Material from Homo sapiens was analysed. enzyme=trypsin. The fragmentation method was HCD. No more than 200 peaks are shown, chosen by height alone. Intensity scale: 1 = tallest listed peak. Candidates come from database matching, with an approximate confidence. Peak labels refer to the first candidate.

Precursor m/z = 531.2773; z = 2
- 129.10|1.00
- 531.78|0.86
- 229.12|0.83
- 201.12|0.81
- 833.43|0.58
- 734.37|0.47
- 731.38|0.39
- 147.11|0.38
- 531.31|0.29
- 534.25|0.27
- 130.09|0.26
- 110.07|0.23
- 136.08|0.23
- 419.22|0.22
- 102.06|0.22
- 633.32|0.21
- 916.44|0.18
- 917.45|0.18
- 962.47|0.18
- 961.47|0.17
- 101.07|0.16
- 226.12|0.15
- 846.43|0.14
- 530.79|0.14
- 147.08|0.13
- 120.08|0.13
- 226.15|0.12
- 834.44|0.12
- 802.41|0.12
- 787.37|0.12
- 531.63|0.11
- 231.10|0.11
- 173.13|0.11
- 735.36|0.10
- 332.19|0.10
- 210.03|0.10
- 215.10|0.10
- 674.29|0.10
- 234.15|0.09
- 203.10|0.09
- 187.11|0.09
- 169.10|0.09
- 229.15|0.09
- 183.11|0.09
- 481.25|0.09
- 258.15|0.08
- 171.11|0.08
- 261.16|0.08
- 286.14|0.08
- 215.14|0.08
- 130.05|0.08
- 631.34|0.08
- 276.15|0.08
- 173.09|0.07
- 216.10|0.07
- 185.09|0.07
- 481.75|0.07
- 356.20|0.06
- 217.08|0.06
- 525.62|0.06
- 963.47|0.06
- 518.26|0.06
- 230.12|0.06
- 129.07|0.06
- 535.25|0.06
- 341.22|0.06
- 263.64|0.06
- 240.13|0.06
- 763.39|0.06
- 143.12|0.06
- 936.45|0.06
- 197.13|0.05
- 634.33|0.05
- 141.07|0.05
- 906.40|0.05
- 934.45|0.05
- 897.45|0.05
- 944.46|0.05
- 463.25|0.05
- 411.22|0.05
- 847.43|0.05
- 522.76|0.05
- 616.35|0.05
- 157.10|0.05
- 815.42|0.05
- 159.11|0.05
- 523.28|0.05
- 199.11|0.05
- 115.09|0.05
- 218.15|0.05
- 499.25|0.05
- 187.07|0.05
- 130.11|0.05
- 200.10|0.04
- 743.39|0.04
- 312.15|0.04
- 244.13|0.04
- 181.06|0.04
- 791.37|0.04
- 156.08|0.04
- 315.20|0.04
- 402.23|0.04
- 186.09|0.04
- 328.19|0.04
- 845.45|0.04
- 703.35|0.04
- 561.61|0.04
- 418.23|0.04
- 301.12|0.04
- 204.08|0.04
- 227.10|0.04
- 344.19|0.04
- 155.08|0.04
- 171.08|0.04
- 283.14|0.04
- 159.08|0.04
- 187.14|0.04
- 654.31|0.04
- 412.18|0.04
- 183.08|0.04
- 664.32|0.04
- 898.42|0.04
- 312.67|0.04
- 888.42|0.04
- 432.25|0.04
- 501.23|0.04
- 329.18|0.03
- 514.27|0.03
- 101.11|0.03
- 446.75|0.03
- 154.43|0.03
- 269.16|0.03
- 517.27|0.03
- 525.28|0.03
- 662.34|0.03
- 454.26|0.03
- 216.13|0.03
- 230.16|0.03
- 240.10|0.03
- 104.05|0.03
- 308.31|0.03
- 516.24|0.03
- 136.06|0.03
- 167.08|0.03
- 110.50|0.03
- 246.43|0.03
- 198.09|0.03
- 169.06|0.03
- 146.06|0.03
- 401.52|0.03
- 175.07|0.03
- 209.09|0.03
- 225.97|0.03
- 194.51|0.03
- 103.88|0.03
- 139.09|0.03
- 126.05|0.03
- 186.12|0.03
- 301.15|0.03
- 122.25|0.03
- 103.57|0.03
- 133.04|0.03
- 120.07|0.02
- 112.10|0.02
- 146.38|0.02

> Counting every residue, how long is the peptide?
It has 10 residues.

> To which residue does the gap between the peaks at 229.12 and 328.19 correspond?
The interval measures 99.07 and matches valine (V), residue mass 99.07.

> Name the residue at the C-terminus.
K (lysine).

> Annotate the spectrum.
* 147.11 = y1 +K
* 234.15 = y2 +S
* 419.22 = y4 +GQ
* 534.25 = y5 +D
* 633.32 = y6 +V
* 734.37 = y7 +T
* 833.43 = y8 +V
* 962.47 = y9 +E
* 229.12 = b2 +VE
* 328.19 = b3 +V
* 129.10 = y1-H2O
* 130.09 = y1-NH3
* 216.13 = y2-H2O
* 344.19 = y3-H2O
* 516.24 = y5-H2O
* 815.42 = y8-H2O
* 944.46 = y9-H2O
* 411.22 = b4-H2O
* 898.42 = b9-NH3
* 201.12 = a2
* 522.76 = parent-NH3++
* 301.12 = int(DGQ)
* 101.07 = imm(Q)
* 101.11 = imm(K)
* 102.06 = imm(E)
* 130.11 = y1-H2O isotope
* 230.12 = b2 isotope
* 535.25 = y5 isotope
* 634.33 = y6 isotope
* 735.36 = y7 isotope
* 834.44 = y8 isotope

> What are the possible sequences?
* VEVTVDGQSK [0.99]

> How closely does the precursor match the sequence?
Calculated m/z 531.2773 implies an error of 0.0 ppm.

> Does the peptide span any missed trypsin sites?
No.

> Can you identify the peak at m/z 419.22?
m/z 419.22 represents y4, namely the last 4 residues (GQSK), charge 1+.

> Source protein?
E3 ubiquitin-protein ligase Itchy homolog (ITCH, Q96J02), residues 43 to 52.